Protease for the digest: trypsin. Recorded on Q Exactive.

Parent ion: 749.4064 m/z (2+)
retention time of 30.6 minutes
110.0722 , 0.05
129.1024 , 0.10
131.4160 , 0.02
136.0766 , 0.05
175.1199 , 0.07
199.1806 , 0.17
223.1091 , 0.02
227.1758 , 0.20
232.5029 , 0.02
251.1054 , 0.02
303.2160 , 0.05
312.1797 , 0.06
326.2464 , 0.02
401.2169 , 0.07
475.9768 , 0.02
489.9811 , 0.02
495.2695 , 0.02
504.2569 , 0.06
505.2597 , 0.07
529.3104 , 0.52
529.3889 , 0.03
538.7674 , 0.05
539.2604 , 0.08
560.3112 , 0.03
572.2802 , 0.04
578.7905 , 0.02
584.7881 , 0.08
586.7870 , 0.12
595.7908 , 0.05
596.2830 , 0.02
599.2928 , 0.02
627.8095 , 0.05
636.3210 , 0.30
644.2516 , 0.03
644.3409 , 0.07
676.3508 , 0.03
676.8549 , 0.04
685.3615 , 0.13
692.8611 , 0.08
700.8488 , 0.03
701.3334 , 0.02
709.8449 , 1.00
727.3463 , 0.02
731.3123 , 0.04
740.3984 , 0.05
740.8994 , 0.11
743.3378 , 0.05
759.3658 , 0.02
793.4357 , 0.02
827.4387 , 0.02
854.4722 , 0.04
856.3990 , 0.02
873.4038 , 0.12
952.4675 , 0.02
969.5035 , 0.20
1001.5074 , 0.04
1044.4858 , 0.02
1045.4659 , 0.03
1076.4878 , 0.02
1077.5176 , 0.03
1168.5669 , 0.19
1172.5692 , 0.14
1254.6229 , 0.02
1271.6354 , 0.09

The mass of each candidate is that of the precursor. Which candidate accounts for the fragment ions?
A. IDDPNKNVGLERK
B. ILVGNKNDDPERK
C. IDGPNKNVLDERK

B

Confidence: 99%
Ion assignments: 529.3104 -> y4, 636.3210 -> y11²⁺, 969.5035 -> b9, 227.1758 -> b2, 199.1806 -> a2, 1172.5692 -> y10, 586.7870 -> y10²⁺, 873.4038 -> y7, 740.8994 -> p-NH3²⁺, 129.1024 -> y1-H2O, 1271.6354 -> y11, 692.8611 -> y12²⁺, 644.3409 -> y5, 740.3984 -> p-H2O²⁺, 303.2160 -> y2, 627.8095 -> y11-NH3²⁺, 1001.5074 -> y8, 676.8549 -> b12²⁺ 13C, 854.4722 -> b8, 676.3508 -> b12²⁺, 759.3658 -> y6, 1254.6229 -> y11-NH3, 952.4675 -> b9-NH3, 326.2464 -> b3